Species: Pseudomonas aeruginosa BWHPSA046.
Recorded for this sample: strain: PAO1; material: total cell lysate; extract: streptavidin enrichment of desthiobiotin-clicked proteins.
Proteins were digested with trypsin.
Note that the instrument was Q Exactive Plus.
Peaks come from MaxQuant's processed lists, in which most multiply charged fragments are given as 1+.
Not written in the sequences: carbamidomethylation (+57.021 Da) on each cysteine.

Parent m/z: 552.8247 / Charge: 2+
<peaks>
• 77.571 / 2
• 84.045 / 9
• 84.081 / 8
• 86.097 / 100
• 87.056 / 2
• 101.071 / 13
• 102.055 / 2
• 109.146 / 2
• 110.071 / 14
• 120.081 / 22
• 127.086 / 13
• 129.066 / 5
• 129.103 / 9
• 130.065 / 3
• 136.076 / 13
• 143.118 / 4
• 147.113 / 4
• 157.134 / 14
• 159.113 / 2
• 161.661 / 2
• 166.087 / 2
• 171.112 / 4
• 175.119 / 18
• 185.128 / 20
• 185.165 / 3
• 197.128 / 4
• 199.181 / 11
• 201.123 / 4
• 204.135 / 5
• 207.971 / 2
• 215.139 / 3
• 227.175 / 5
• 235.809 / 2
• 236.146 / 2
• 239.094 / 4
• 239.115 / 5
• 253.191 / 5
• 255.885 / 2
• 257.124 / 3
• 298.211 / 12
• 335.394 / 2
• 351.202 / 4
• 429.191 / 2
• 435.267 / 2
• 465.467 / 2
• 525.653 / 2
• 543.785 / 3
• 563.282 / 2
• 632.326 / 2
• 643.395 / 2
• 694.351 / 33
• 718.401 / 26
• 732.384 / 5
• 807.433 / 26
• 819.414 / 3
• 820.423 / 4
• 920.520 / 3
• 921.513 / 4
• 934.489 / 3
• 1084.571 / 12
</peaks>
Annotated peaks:
y(1)	147.11
y(2)	204.14
y(3)	351.20
y(7)	694.35
y(8)	807.43
y(9)	920.52
b(2)	185.13
b(3)	298.21
y(1)-H2O	129.10
y(5)-NH3	563.28
a(2)	157.13
int(LG-CO)	143.12
int(LG)	171.11
int(LI-CO)	199.18
int(LI)	227.18
Q-NH3 immonium	84.05
K-NH3 immonium	84.08
L/I immonium	86.10
Q immonium	101.07
F immonium	120.08
Best candidate: ALILGGQTFGK - 99%
Precursor error: +0.9 ppm
Explained intensity: 61%
Backbone bonds with an ion: 6 of 10
Measured neutral mass: 1103.635 Da
Residues the ladder does not order: A1-L2, G5-T8